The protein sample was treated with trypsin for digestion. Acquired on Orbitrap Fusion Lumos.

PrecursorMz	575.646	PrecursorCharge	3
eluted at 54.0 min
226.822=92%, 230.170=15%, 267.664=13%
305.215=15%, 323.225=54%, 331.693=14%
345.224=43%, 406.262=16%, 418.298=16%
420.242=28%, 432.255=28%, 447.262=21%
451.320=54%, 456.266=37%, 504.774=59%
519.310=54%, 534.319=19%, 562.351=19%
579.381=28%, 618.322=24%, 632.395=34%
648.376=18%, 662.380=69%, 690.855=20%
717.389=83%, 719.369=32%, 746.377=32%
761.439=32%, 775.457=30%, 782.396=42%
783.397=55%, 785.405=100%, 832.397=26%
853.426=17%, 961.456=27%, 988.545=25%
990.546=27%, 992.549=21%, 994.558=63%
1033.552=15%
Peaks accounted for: 345.224 (y3+ +GLR), 717.389 (y7+), 961.456 (y9+ +ED), 447.262 (b5++), 504.774 (b6++ +D), 690.855 (b10++), 719.369 (b11++ +G), 648.376 (b3-NH3+), 305.215 (whole tag)
Hits:
- (tmtpro)-RFGVEDGSVEGLR | 0.90
Mods: a TMTpro tag on the N-terminus
Calculated mass: 1723.9178 Da
Matched intensity: 22%
Cleavages seen: 5 of 12
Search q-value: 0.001
Observed mass: 1723.916 Da